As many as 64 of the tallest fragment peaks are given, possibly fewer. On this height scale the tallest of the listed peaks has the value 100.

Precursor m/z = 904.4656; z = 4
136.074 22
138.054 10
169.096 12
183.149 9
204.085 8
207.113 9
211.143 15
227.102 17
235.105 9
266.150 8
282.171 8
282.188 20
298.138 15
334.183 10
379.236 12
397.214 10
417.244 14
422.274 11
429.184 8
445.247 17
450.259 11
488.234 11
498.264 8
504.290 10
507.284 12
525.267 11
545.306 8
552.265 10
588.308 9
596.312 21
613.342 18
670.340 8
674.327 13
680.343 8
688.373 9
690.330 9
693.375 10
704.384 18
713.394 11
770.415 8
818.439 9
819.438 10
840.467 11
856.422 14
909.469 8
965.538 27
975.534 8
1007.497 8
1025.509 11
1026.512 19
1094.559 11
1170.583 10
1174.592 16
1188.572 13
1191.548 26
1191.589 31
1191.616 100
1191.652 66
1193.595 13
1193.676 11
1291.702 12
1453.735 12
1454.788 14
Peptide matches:
1. YAVFSTGLWYPAEVGAPAPLAYVPEFNSLLTDR [90%]
PTMs: none | Chemical formula: C172H248N38O48 | Calculated monoisotopic mass: 3613.8133 Da | Share of listed intensity explained: 29% | Bond coverage: 9 of 32 | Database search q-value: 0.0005 | Protein's organism: Homo sapiens | Precursor neutral mass: 3613.833 Da | Residues the ladder does not order: Y1-A2, V3-W9, P11-P19, L20-A21, Y22-V23, E25-F26, S28-R33
Peak assignments:
704.384 y_6
818.439 y_7
1094.559 y_9
1191.589 y_10
596.312 y_10(2+)
1453.735 y_12
819.438 y_14(2+)
235.105 b_2
1025.509 b_9
1188.572 b_10
1174.592 y_10-17
1007.497 b_9-18
1170.583 b_10-18
207.113 a_2
266.150 int PAP
298.138 int PAE
379.236 int PAPL
445.247 int PLAY
525.267 int PAEVGA
136.074 immonium Y

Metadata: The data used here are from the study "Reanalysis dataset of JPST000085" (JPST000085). Organism of origin: Homo sapiens. The sample: strain: 585A1 induced pluripotent stem cell line; material: cells. Enzyme used for proteolysis: trypsin. Data acquired on TripleTOF 5600.